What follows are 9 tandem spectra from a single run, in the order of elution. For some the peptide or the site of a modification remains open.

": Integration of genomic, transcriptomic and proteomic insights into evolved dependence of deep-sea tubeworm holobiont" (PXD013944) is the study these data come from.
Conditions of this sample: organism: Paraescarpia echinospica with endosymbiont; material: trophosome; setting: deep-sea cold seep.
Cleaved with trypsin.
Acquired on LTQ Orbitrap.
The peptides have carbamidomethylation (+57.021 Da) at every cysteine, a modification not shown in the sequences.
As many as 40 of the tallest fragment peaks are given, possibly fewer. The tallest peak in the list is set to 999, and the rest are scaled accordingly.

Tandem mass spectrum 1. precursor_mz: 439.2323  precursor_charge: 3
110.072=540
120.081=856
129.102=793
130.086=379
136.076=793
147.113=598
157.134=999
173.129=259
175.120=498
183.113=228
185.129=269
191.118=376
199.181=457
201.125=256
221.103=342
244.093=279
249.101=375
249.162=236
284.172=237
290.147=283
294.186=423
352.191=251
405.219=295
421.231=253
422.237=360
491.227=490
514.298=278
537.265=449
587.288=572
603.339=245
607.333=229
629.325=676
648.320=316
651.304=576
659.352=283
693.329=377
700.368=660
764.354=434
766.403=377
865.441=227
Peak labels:
- y1, 147.11
- y2, 294.19
- y3, 422.24
- y4, 537.27
- y7, 865.44
- b2, 185.13
- y1-H2O, 129.10
- y1-NH3, 130.09
- y3-NH3, 405.22
- b6-NH3, 648.32
- a2, 157.13
- imm(H), 110.07
- imm(F), 120.08
Candidates: {"ALQHNTIDQFK picked at isotope +1": "98%"}
Explained intensity: 39%; Bonds covered: 6 of 10

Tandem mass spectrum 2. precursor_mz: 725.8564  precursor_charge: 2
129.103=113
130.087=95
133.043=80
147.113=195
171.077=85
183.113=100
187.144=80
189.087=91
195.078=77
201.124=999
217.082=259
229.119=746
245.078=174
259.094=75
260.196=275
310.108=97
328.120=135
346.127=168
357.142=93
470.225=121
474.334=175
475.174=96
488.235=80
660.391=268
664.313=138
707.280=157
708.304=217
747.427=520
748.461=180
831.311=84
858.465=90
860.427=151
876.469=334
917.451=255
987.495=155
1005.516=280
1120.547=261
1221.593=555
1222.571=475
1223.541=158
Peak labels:
- y1, 147.11
- y2, 260.20
- y4, 474.33
- y6, 660.39
- y7, 747.43
- y8, 876.47
- y9, 1005.52
- y10, 1120.55
- y11, 1221.59
- b2, 229.12
- y1-H2O, 129.10
- y1-NH3, 130.09
- y8-H2O, 858.47
- y9-H2O, 987.50
- a2, 201.12
- int. TD-CO, 189.09
- int. TD, 217.08
- int. DE, 245.08
- int. EE, 259.09
- int. ETD, 346.13
Candidates: {"VETDEESGETIIK picked at isotope +1": "99%"}
Explained intensity: 67%; Bonds covered: 9 of 12

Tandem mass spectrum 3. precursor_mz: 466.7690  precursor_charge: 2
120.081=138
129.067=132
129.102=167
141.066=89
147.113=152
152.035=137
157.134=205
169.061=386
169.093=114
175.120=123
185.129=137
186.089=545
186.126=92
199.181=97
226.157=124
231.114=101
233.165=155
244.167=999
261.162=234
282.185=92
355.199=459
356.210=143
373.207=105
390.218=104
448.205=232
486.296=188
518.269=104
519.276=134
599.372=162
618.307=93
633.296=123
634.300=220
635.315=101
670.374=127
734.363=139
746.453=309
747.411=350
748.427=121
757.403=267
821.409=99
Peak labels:
- y1, 147.11
- y2, 244.17
- y3, 373.21
- y4, 486.30
- y5, 599.37
- y6, 746.45
- b2, 186.09
- y1-H2O, 129.10
- y2-H2O, 226.16
- y3-H2O, 355.20
- b2-NH3, 169.06
- int. FL-CO, 233.17
- int. FL, 261.16
- imm(F), 120.08
Candidates: {"GQFLIEPK picked at isotope +1": "99%"}
Explained intensity: 53%; Bonds covered: 6 of 7

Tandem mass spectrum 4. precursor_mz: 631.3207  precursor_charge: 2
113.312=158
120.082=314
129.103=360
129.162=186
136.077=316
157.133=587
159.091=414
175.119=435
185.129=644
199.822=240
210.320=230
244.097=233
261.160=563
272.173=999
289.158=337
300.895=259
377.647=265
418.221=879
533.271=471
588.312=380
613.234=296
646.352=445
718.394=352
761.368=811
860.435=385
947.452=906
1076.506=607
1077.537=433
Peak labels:
- y1, 175.12
- y3, 418.22
- y6, 761.37
- y7, 860.44
- y8, 947.45
- y9, 1076.51
- b2, 185.13
- a2, 157.13
- imm(W), 159.09
Candidates: {"LAESVDLDGWR picked at isotope +1": "99%"}
Explained intensity: 45%; Bonds covered: 6 of 10

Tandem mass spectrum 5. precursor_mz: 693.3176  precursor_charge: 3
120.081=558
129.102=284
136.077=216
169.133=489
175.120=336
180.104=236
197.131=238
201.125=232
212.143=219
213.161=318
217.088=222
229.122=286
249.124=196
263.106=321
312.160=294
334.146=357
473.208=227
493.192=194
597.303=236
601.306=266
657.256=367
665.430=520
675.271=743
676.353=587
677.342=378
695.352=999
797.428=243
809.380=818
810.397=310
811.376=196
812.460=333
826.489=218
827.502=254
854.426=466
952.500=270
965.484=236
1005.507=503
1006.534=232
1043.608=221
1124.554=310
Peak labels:
- y1, 175.12
- y5, 597.30
- y7, 809.38
- y9, 1005.51
- y6-H2O, 676.35
- imm(F), 120.08
- imm(Y), 136.08
Candidates: {"EYAM(+15.99)QATFNPVDPSFSTR picked at isotope +1": "55%"}

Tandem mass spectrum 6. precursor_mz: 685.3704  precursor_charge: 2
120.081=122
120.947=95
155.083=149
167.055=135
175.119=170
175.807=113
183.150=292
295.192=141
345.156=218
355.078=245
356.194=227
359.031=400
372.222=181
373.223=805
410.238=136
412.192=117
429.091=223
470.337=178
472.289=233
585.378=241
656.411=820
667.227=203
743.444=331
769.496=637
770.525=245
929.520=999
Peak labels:
- y1, 175.12
- y3, 373.22
- y4, 472.29
- y5, 585.38
- y6, 656.41
- y7, 769.50
- y8, 929.52
- y3-NH3, 356.19
- int. GP, 155.08
Candidates: {"GDGPICLALVPTR picked at isotope +1": "99%"}
Explained intensity: 56%; Bonds covered: 7 of 12

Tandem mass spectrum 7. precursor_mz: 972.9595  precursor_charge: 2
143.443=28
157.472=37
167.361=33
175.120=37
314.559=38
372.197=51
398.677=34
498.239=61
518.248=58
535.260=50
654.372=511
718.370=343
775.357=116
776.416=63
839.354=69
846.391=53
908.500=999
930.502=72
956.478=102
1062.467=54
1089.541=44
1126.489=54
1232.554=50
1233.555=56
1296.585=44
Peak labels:
- y4, 498.24
- y7, 839.35
- y10, 1126.49
- y12, 1296.59
- b4, 372.20
- b5, 535.26
Candidates: {"SLGNYIGITDAPEDM(+15.99)FGK picked at isotope +1": "90%"}
Explained intensity: 11%; Bonds covered: 6 of 17

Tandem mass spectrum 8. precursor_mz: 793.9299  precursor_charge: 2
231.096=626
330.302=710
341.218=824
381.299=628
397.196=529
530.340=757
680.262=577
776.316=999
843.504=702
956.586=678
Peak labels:
- y5, 530.34
- y8, 843.50
- y9, 956.59
- a2, 231.10
Candidates: {"EEAATQLEAIAAQIK picked at isotope +1": "60%"}

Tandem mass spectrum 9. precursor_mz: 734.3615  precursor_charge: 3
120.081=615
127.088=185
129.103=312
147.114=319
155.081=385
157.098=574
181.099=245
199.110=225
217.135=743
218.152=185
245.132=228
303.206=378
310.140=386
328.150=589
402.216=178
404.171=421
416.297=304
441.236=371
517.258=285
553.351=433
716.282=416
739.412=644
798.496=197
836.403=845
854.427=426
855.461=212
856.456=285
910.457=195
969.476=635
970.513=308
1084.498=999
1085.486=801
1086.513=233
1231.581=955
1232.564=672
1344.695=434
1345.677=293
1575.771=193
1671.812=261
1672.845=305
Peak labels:
- y1, 147.11
- y3, 303.21
- y4, 416.30
- y5, 553.35
- y7, 739.41
- y8, 854.43
- y9, 969.48
- y10, 1084.50
- y11, 1231.58
- y15, 1671.81
- y15(2+), 836.40
- b2, 157.10
- a2, 129.10
- int. GP-CO, 127.09
- int. GP, 155.08
- int. PT-H2O, 181.10
- int. PT, 199.11
- int. PF-CO, 217.14
- int. PF, 245.13
- int. PTEL, 441.24
- imm(F), 120.08
Candidates: {"VGAGPFPTELFDDDGEHLGVK picked at isotope +1": "90%"}
Explained intensity: 60%; Bonds covered: 11 of 20